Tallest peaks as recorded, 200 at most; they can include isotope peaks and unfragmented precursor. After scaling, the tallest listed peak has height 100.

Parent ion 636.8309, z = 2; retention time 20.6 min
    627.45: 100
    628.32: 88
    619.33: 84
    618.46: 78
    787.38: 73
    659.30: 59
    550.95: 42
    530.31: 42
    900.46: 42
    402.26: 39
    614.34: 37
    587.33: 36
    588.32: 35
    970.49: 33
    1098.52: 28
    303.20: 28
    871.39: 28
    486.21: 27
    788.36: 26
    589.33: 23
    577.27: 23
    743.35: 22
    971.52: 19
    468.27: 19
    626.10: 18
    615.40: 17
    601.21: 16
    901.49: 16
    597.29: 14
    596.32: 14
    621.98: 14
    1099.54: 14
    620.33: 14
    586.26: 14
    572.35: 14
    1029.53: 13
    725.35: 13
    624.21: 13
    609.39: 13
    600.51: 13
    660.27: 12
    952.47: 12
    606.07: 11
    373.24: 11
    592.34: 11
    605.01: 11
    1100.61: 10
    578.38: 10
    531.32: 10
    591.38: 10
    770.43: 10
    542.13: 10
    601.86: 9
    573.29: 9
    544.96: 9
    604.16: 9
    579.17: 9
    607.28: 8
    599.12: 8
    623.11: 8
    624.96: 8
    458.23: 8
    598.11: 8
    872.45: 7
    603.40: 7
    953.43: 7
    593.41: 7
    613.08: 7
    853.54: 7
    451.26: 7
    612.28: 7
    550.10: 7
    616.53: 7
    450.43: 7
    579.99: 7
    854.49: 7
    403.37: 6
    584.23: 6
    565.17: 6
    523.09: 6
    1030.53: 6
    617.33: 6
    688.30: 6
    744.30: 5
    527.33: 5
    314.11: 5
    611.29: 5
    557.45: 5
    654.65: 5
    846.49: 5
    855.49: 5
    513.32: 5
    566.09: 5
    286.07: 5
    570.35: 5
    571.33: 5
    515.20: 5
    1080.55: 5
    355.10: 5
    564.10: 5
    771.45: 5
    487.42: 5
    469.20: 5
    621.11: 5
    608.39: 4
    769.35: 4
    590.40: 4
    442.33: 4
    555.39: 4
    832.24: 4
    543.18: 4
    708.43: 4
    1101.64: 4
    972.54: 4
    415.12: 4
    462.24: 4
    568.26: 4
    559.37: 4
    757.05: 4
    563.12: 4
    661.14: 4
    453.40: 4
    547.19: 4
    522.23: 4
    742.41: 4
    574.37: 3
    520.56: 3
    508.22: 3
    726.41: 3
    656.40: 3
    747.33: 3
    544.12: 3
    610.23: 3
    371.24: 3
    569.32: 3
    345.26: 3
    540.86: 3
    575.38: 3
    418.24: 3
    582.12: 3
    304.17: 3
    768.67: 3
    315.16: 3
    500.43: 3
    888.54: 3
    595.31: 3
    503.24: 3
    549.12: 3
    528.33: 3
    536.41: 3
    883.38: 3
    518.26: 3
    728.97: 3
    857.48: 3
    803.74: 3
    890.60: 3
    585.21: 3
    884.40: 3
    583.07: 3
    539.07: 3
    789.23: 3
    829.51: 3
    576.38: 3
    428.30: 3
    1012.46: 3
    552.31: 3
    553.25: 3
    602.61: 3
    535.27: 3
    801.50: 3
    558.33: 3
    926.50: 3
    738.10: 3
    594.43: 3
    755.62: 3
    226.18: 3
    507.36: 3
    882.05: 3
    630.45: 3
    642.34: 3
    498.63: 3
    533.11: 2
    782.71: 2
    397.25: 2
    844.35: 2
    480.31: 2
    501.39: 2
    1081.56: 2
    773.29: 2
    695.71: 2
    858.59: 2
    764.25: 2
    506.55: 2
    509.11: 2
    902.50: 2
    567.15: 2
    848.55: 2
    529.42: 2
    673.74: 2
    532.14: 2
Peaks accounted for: y2+ = 303.20, b4-H2O+ = 355.10, b4+ = 373.24, y3+ = 402.26, y3+ isotope = 403.37, b5-H2O+ = 468.27, b5-H2O+ isotope = 469.20, b5+ = 486.21, y4+ = 530.31, y4+ isotope = 531.32, y9++ = 550.95, a6+ = 586.26, b6-H2O+ = 596.32, b6-NH3+ = 597.29, b6-NH3+ isotope = 598.11, b6+ = 614.34, b6+ isotope = 615.40, parent-H2O++ = 627.45, y5+ = 659.30, y5+ isotope = 660.27, b7-H2O+ = 725.35, b7+ = 743.35, b7+ isotope = 744.30, y6-H2O+ = 769.35, y6+ = 787.38, y6+ isotope = 788.36, b8+ = 871.39, b8+ isotope = 872.45, y7+ = 900.46, y7+ isotope = 901.49, b9-H2O+ = 952.47, b9+ = 970.49, b9+ isotope = 971.52, y8+ = 1029.53, y8+ isotope = 1030.53, b10-H2O+ = 1080.55, b10+ = 1098.52, b10+ isotope = 1099.54
Proposed peptides:
* ATAELQEQVQR (confidence 99%)
Chemical formula: C52H89N17O20
Calculated mass: 1271.6470 Da
Precursor mass error: +0.2 ppm
Matched intensity: 43%
Species: Chlamydomonas reinhardtii
Precursor neutral mass: 1271.647 Da

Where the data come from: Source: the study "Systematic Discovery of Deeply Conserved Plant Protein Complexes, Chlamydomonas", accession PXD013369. The sample originates from Chlamydomonas reinhardtii. The proteins had been digested by trypsin. For these spectra the fragmentation method was CID. Fragment m/z values are accurate only to about 0.5.